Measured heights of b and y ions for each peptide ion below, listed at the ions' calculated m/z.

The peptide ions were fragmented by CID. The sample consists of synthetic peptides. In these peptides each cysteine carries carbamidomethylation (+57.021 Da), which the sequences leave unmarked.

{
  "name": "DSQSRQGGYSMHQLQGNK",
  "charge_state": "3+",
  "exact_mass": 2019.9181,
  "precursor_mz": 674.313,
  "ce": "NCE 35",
  "moz": [203.07, 223.62, 261.16, 287.63, 318.18, 331.12, 344.19, 351.66, 380.17, 412.72, 418.16, 446.24, 478.24, 490.22, 521.76, 533.73, 559.32, 574.26, 599.25, 603.29, 631.80, 660.31, 667.78, 687.38, 702.32, 724.34, 731.81, 759.34, 788.35, 802.39, 816.36, 824.44, 845.91, 852.38, 880.89, 909.94, 953.45, 955.48, 979.42, 1042.51, 1066.45, 1197.50, 1205.57, 1262.59, 1319.62, 1334.55, 1575.70],
  "y": [1, 1, 4, 1, 19, 2, 1, 1, 1, 38, 4, 13, 12, 6, 16, 6, 41, 10, 4, 8, 6, 13, 34, 38, 7, 4, 86, 5, 56, 8, 13, 52, 27, 100, 43, 10, 2, 13, 27, 16, 18, 44, 1, 1, 1, 9, 1],
  "ion": ["b(2)", "y(4) 2+", "y(2)", "b(5) 2+", "y(3)", "b(3)", "y(6) 2+", "b(6) 2+", "b(7) 2+", "y(7) 2+", "b(4)", "y(4)", "y(8) 2+", "b(9) 2+", "y(9) 2+", "b(10) 2+", "y(5)", "b(5)", "b(11) 2+", "y(10) 2+", "y(11) 2+", "y(12) 2+", "b(12) 2+", "y(6)", "b(6)", "y(13) 2+", "b(13) 2+", "b(7)", "b(14) 2+", "y(14) 2+", "b(8)", "y(7)", "y(15) 2+", "b(15) 2+", "b(16) 2+", "y(16) 2+", "y(17) 2+", "y(8)", "b(9)", "y(9)", "b(10)", "b(11)", "y(10)", "y(11)", "y(12)", "b(12)", "b(14)"]
}

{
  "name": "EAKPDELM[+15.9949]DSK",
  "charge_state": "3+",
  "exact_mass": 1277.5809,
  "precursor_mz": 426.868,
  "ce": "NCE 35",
  "moz": [147.11, 165.09, 175.09, 201.09, 234.14, 248.61, 271.13, 305.15, 329.18, 349.17, 369.67, 427.18, 475.71, 496.21, 523.23, 539.76, 541.26, 566.74, 575.28, 609.29, 670.30, 738.33, 783.39, 930.42, 950.41],
  "y": [3, 1, 6, 2, 13, 8, 1, 34, 1, 34, 19, 1, 3, 100, 15, 6, 1, 3, 3, 25, 1, 2, 1, 1, 1],
  "ion": ["y(1)", "b(3) 2+", "y(3) 2+", "b(2)", "y(2)", "y(4) 2+", "b(5) 2+", "y(5) 2+", "b(3)", "y(3)", "y(6) 2+", "y(7) 2+", "y(8) 2+", "y(4)", "b(9) 2+", "y(9) 2+", "b(5)", "b(10) 2+", "y(10) 2+", "y(5)", "b(6)", "y(6)", "b(7)", "b(8)", "y(8)"]
}

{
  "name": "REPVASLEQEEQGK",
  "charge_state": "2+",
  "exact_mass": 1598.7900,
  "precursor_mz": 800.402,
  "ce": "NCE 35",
  "moz": [286.15, 332.19, 377.22, 383.20, 424.19, 441.74, 461.24, 482.27, 524.25, 553.31, 570.29, 590.28, 609.30, 640.34, 718.34, 722.35, 727.35, 753.43, 847.38, 882.47, 960.46, 1010.53, 1047.50, 1118.53, 1139.57, 1217.60, 1268.61, 1314.65, 1396.67, 1443.70, 1453.69],
  "y": [25, 23, 1, 23, 4, 9, 21, 36, 4, 38, 10, 23, 5, 49, 47, 14, 30, 68, 32, 92, 29, 46, 36, 42, 82, 5, 100, 38, 69, 10, 34],
  "ion": ["b(2)", "y(3)", "b(7) 2+", "b(3)", "y(7) 2+", "b(8) 2+", "y(4)", "b(4)", "y(9) 2+", "b(5)", "b(10) 2+", "y(5)", "y(11) 2+", "b(6)", "y(6)", "y(13) 2+", "b(13) 2+", "b(7)", "y(7)", "b(8)", "y(8)", "b(9)", "y(9)", "y(10)", "b(10)", "y(11)", "b(11)", "y(12)", "b(12)", "y(13)", "b(13)"]
}

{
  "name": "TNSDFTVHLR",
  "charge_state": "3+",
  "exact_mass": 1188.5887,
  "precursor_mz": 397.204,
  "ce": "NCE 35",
  "moz": [175.12, 213.13, 216.10, 262.67, 288.20, 303.13, 313.19, 386.73, 418.16, 425.26, 444.24, 451.70, 487.76, 508.25, 524.33, 565.23, 625.38, 666.27, 765.34, 772.45, 887.47],
  "y": [1, 2, 11, 1, 1, 1, 2, 21, 1, 4, 8, 1, 100, 1, 1, 2, 1, 1, 1, 1, 1],
  "ion": ["y(1)", "y(3) 2+", "b(2)", "y(4) 2+", "y(2)", "b(3)", "y(5) 2+", "y(6) 2+", "b(4)", "y(3)", "y(7) 2+", "b(8) 2+", "y(8) 2+", "b(9) 2+", "y(4)", "b(5)", "y(5)", "b(6)", "b(7)", "y(6)", "y(7)"]
}

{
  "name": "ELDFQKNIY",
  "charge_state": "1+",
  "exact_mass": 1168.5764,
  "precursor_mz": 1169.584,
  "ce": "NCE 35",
  "moz": [358.16, 409.21, 505.23, 537.30, 633.29, 665.36, 761.38, 812.43, 875.43, 927.46, 988.51, 1040.54],
  "y": [1, 1, 2, 13, 14, 4, 9, 12, 17, 6, 100, 3],
  "ion": ["b(3)", "y(3)", "b(4)", "y(4)", "b(5)", "y(5)", "b(6)", "y(6)", "b(7)", "y(7)", "b(8)", "y(8)"]
}

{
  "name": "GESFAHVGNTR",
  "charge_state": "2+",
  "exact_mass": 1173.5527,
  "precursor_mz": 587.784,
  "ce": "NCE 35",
  "moz": [175.12, 187.07, 274.10, 276.17, 342.18, 377.70, 390.21, 393.18, 421.17, 447.23, 450.20, 451.24, 492.21, 494.75, 500.73, 546.30, 559.27, 629.27, 683.36, 728.34, 754.40, 785.36, 899.40, 901.46, 988.50, 1000.45],
  "y": [1, 4, 6, 4, 24, 16, 6, 3, 1, 90, 1, 24, 6, 100, 1, 54, 3, 28, 77, 53, 44, 5, 5, 7, 8, 3],
  "ion": ["y(1)", "b(2)", "b(3)", "y(2)", "y(6) 2+", "y(7) 2+", "y(3)", "b(8) 2+", "b(4)", "y(4)", "b(9) 2+", "y(8) 2+", "b(5)", "y(9) 2+", "b(10) 2+", "y(5)", "y(10) 2+", "b(6)", "y(6)", "b(7)", "y(7)", "b(8)", "b(9)", "y(8)", "y(9)", "b(10)"]
}

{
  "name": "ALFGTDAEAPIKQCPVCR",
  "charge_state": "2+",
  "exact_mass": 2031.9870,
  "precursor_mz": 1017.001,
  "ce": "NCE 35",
  "moz": [332.20, 335.15, 389.22, 434.22, 490.27, 531.27, 579.30, 605.29, 614.82, 676.33, 679.34, 691.30, 714.86, 751.87, 772.37, 805.37, 819.36, 849.93, 851.41, 876.41, 924.94, 929.94, 947.45, 973.46, 981.48, 1060.54, 1086.55, 1157.59, 1214.64, 1228.63, 1342.70, 1357.67, 1428.71, 1502.73, 1543.74, 1599.78, 1644.78, 1698.85, 1701.80, 1848.87, 1858.88],
  "y": [1, 1, 1, 1, 2, 11, 4, 4, 8, 4, 2, 22, 28, 1, 7, 7, 24, 1, 14, 10, 18, 5, 23, 9, 10, 5, 3, 100, 2, 55, 8, 18, 18, 8, 7, 1, 2, 2, 3, 1, 2],
  "ion": ["b(3)", "y(2)", "b(4)", "y(3)", "b(5)", "y(4)", "y(9) 2+", "b(6)", "y(10) 2+", "b(7)", "y(11) 2+", "y(5)", "y(12) 2+", "b(14) 2+", "y(13) 2+", "b(8)", "y(6)", "b(16) 2+", "y(15) 2+", "b(9)", "y(16) 2+", "b(17) 2+", "y(7)", "b(10)", "y(17) 2+", "y(8)", "b(11)", "y(9)", "b(12)", "y(10)", "b(13)", "y(11)", "y(12)", "b(14)", "y(13)", "b(15)", "y(14)", "b(16)", "y(15)", "y(16)", "b(17)"]
}

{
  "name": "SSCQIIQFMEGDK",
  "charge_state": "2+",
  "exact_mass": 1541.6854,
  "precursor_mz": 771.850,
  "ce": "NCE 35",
  "moz": [262.14, 319.16, 335.10, 427.69, 448.20, 463.16, 484.23, 576.24, 579.24, 684.82, 689.33, 726.31, 728.33, 817.39, 854.37, 964.46, 967.46, 1080.54, 1095.50, 1208.60, 1224.54, 1281.56, 1368.63, 1396.59],
  "y": [3, 13, 6, 3, 21, 16, 1, 49, 32, 32, 38, 73, 37, 23, 81, 10, 100, 35, 24, 16, 13, 3, 17, 15],
  "ion": ["y(2)", "y(3)", "b(3)", "y(7) 2+", "y(4)", "b(4)", "y(8) 2+", "b(5)", "y(5)", "y(11) 2+", "b(6)", "y(6)", "y(12) 2+", "b(7)", "y(7)", "b(8)", "y(8)", "y(9)", "b(9)", "y(10)", "b(10)", "b(11)", "y(11)", "b(12)"]
}

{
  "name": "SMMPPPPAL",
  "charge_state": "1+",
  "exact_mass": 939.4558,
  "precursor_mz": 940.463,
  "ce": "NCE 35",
  "moz": [300.19, 397.24, 494.30, 544.23, 591.35, 641.28, 722.39, 738.33, 809.37],
  "y": [3, 12, 8, 1, 100, 2, 10, 2, 13],
  "ion": ["y(3)", "y(4)", "y(5)", "b(5)", "y(6)", "b(6)", "y(7)", "b(7)", "b(8)"]
}

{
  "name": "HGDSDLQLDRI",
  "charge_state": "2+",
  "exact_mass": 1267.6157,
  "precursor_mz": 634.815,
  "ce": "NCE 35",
  "moz": [195.09, 288.20, 310.11, 313.13, 377.16, 379.23, 397.15, 403.23, 433.70, 480.26, 491.22, 512.17, 516.31, 566.29, 569.27, 644.37, 753.32, 757.46, 866.40, 872.48, 959.52, 981.43, 1074.54, 1131.56, 1137.53],
  "y": [17, 36, 18, 1, 1, 4, 4, 12, 1, 1, 1, 59, 21, 1, 40, 22, 20, 92, 13, 17, 56, 46, 56, 100, 1],
  "ion": ["b(2)", "y(2)", "b(3)", "b(6) 2+", "b(7) 2+", "y(6) 2+", "b(4)", "y(3)", "b(8) 2+", "y(8) 2+", "b(9) 2+", "b(5)", "y(4)", "y(10) 2+", "b(10) 2+", "y(5)", "b(7)", "y(6)", "b(8)", "y(7)", "y(8)", "b(9)", "y(9)", "y(10)", "b(10)"]
}

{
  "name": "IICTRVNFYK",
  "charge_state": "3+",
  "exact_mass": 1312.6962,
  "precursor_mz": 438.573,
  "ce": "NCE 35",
  "moz": [147.11, 155.59, 227.18, 229.13, 286.15, 310.18, 322.68, 372.22, 387.21, 413.73, 429.24, 457.24, 488.25, 571.29, 584.30, 600.81, 644.35, 670.36, 743.42, 826.46, 857.47, 927.50, 1004.53],
  "y": [2, 1, 37, 1, 1, 1, 4, 3, 7, 5, 14, 3, 1, 4, 1, 100, 1, 2, 1, 1, 1, 1, 1],
  "ion": ["y(1)", "y(2) 2+", "b(2)", "y(3) 2+", "y(4) 2+", "y(2)", "b(5) 2+", "b(6) 2+", "b(3)", "y(6) 2+", "b(7) 2+", "y(3)", "b(4)", "y(4)", "b(9) 2+", "y(9) 2+", "b(5)", "y(5)", "b(6)", "y(6)", "b(7)", "y(7)", "b(8)"]
}

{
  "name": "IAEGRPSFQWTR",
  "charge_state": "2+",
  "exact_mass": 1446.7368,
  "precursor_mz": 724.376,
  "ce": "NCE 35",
  "moz": [276.17, 312.68, 314.17, 356.19, 371.19, 412.71, 461.23, 462.25, 527.29, 539.28, 567.79, 586.80, 590.30, 632.32, 637.32, 667.83, 711.38, 737.37, 824.40, 858.45, 921.46, 986.51, 1077.56, 1134.58, 1172.58, 1273.63],
  "y": [1, 1, 1, 1, 2, 1, 7, 7, 20, 2, 100, 4, 4, 6, 6, 9, 3, 4, 3, 4, 72, 13, 1, 1, 5, 9],
  "ion": ["y(2)", "b(6) 2+", "b(3)", "b(7) 2+", "b(4)", "y(6) 2+", "y(7) 2+", "y(3)", "b(5)", "y(8) 2+", "y(9) 2+", "b(10) 2+", "y(4)", "y(10) 2+", "b(11) 2+", "y(11) 2+", "b(7)", "y(5)", "y(6)", "b(8)", "y(7)", "b(9)", "y(8)", "y(9)", "b(10)", "b(11)"]
}

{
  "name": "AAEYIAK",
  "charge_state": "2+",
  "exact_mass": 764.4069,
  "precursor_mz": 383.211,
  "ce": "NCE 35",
  "moz": [143.08, 147.11, 218.15, 272.12, 312.17, 331.23, 435.19, 494.30, 548.27, 619.31, 623.34, 694.38],
  "y": [20, 7, 7, 9, 4, 5, 2, 19, 4, 8, 100, 8],
  "ion": ["b(2)", "y(1)", "y(2)", "b(3)", "y(5) 2+", "y(3)", "b(4)", "y(4)", "b(5)", "b(6)", "y(5)", "y(6)"]
}

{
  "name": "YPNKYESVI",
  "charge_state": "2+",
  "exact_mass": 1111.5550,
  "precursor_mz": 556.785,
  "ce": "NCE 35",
  "moz": [231.17, 252.13, 261.12, 318.20, 375.17, 398.19, 441.70, 447.24, 475.25, 491.24, 503.26, 610.31, 666.32, 738.40, 795.37, 852.45, 882.40, 949.50, 981.47],
  "y": [5, 1, 7, 3, 3, 7, 16, 6, 50, 100, 14, 3, 3, 3, 17, 17, 16, 4, 37],
  "ion": ["y(2)", "b(4) 2+", "b(2)", "y(3)", "b(3)", "b(6) 2+", "b(7) 2+", "y(4)", "y(8) 2+", "b(8) 2+", "b(4)", "y(5)", "b(5)", "y(6)", "b(6)", "y(7)", "b(7)", "y(8)", "b(8)"]
}